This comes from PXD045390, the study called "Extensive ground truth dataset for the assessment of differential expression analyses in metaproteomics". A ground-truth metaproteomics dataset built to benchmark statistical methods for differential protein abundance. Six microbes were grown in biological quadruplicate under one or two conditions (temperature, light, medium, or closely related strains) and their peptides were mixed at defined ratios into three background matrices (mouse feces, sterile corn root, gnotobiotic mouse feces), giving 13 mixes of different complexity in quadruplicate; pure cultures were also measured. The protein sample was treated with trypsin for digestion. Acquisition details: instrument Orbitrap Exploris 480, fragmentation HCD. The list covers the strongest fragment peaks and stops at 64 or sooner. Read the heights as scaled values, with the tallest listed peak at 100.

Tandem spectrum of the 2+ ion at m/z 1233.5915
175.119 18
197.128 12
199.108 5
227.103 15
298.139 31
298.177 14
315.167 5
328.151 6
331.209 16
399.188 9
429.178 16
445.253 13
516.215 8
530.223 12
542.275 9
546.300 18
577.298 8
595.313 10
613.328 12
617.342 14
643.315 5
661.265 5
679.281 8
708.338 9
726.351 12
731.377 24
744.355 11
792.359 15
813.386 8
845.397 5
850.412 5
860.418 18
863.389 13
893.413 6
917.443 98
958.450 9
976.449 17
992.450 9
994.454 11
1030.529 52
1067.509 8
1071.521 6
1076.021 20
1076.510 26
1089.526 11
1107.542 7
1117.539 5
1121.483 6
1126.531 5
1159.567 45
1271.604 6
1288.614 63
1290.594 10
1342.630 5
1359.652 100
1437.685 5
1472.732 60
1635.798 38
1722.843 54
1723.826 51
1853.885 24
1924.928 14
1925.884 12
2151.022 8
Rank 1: LTTPEAMSYLAEELGENATNGVR [confident, 99%]
Modified residues: none
Elemental formula: C104H168N28O39S
Theoretical neutral mass: 2465.1744 Da
Error: -2.4 ppm
Cleavages seen: 19 of 22
Neutral mass: 2465.168 Da
Labelled peaks: y1 at 175.119; b2-H2O at 197.128; internal TP at 199.108; internal PE at 227.103; internal PEA at 298.139; b3-H2O at 298.177; internal TPE at 328.151; y3 at 331.209; internal TPEA at 399.188; internal PEAM at 429.178; y4 at 445.253; internal PEAMS at 516.215; b5 at 542.275; y5 at 546.300; b6-H2O at 595.313; b6 at 613.328; y6 at 617.342; b7-H2O at 726.351; y7 at 731.377; b7 at 744.355; b8-H2O at 813.386; y8 at 860.418; y9 at 917.443; b9-H2O at 976.449; b9 at 994.454; y10 at 1030.529; y20-NH3(2+) at 1067.509; y20(2+) at 1076.021; b10-H2O at 1089.526; b10 at 1107.542; y21-H2O(2+) at 1117.539; y21(2+) at 1126.531; y11 at 1159.567; y12-NH3 at 1271.604; y12 at 1288.614; y13-NH3 at 1342.630; y13 at 1359.652; y14 at 1472.732; y15 at 1635.798; y16 at 1722.843; y17 at 1853.885; y18 at 1924.928; y20 at 2151.022